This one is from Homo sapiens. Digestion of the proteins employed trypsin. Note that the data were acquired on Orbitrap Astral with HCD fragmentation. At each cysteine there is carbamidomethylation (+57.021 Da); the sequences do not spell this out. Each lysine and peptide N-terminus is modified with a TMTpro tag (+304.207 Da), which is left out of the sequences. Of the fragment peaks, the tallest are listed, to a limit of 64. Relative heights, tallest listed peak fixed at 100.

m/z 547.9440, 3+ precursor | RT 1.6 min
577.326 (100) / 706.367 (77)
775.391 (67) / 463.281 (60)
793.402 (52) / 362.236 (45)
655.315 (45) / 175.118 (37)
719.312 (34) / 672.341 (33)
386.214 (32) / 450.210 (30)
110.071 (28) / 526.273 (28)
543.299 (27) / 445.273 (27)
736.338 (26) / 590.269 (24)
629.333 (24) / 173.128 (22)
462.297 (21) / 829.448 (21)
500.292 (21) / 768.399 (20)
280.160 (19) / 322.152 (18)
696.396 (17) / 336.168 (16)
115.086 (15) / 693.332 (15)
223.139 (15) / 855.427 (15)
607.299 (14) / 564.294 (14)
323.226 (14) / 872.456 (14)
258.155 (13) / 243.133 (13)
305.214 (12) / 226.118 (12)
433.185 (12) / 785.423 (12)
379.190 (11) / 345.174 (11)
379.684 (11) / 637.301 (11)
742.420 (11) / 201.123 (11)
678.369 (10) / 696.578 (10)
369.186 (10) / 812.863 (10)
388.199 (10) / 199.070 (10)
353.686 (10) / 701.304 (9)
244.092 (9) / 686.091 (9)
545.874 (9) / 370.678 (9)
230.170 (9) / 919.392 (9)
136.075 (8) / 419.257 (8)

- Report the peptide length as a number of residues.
  11 residues.

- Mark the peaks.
  m/z 173.128: int. SL-CO
m/z 175.118: y1
m/z 201.123: int. SL
m/z 243.133: int. LE
m/z 244.092: int. NE
m/z 258.155: y2-CH4SO
m/z 305.214: cleaved tag
m/z 322.152: y2
m/z 362.236: b1
m/z 386.214: y3-CH4SO
m/z 433.185: y3-NH3
m/z 445.273: b2-H2O
m/z 450.210: y3
m/z 463.281: b2
m/z 543.299: y4-CH4SO
m/z 577.326: b3
m/z 590.269: y9(2+)
m/z 607.299: y4
m/z 672.341: y5-CH4SO
m/z 678.369: a4
m/z 706.367: b4
m/z 719.312: y5-NH3
m/z 736.338: y5
m/z 775.391: b5-H2O
m/z 785.423: y6-CH4SO
m/z 793.402: b5
m/z 872.456: y7-CH4SO

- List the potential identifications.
  GTNESLER[+0.9840]QM[+15.9949]R
Match probability: 0.90

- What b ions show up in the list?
  b1, b2, b3, b4 and b5.

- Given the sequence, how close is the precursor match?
  -0.7 ppm, based on a calculated m/z of 547.9444.